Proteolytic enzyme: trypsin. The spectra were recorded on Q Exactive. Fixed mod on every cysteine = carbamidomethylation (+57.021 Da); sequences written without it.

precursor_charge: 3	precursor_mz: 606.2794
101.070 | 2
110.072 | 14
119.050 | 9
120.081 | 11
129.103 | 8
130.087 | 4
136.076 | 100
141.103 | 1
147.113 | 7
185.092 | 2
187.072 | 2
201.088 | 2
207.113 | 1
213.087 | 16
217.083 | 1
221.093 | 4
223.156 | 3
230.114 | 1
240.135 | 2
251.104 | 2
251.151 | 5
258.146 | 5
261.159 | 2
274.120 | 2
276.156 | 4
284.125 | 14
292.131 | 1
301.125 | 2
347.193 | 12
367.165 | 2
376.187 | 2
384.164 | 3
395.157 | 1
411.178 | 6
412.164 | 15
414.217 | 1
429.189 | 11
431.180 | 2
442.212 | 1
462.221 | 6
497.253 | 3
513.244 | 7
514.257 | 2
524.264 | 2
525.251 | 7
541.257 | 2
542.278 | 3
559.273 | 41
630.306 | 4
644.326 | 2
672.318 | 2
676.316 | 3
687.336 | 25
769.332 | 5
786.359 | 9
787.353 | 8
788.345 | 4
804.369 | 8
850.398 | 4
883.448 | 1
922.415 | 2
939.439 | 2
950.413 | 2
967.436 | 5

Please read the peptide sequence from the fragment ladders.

With m/z 606.2794 and charge 3+, the precursor has a neutral mass of 1815.816 Da.

y series read C-terminus first; origin at water plus a proton (19.018):
y1 147.113: +128.095 = K
y2 276.156: +129.043 = E
y3 347.193: +71.037 = A
y4 462.221: +115.028 = D
y5 559.273: +97.052 = P
y6 630.306: +71.033 = A
y7 687.336: +57.030 = G
y8 850.398: +163.062 = Y
Gap from the last y ion to MH+: 966.43 = a stretch that the mass alone does not identify

b series, N-terminal end first, starting from the mass of a proton (1.007):
b2 292.131: +291.124 = possibly Q + Y (order not shown)
b3 429.189: +137.058 = H
b4 542.278: +113.089 = L/I
b6 804.369: +262.091 = possibly D + F, or M + M (order not shown)
b7 967.436: +163.067 = Y

That gives {291.124}HL{262.091}YYGAPDAEK; these steps do not settle the rest. L is written for L/I.

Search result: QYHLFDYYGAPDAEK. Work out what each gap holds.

Gap 291.124 -> QY (291.122)
Gap 262.091 -> FD (262.095)
Peptide mass: 1815.810 Da (calculated).

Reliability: 0.99
Assignments: 136.076: Y immonium; 559.273: y5; 687.336: y7; 213.087: PD internal; 412.164: b3-NH3; 284.125: APD internal; 110.072: H immonium; 347.193: y3; 120.081: F immonium; 429.189: b3; 786.359: b6-H2O; 804.369: b6; 129.103: y1-H2O; 525.251: b4-NH3; 513.244: HLFD internal; 147.113: y1; 411.178: b3-H2O; 462.221: y4; 967.436: b7; 251.151: HL internal; 258.146: y2-H2O; 276.156: y2; 850.398: y8; 630.306: y6; 221.093: YG internal; 130.087: y1-NH3; 223.156: HL-CO internal; 542.278: b4; 185.092: PD-CO internal; 524.264: b4-H2O; 541.257: y5-H2O; 672.318: b5-NH3; 101.070: a1; 274.120: b2-H2O; 376.187: LFD internal; 950.413: b7-NH3; 261.159: LF internal; 939.439: a7; 201.088: AE internal; 187.072: DA internal; 414.217: YHL internal; 292.131: b2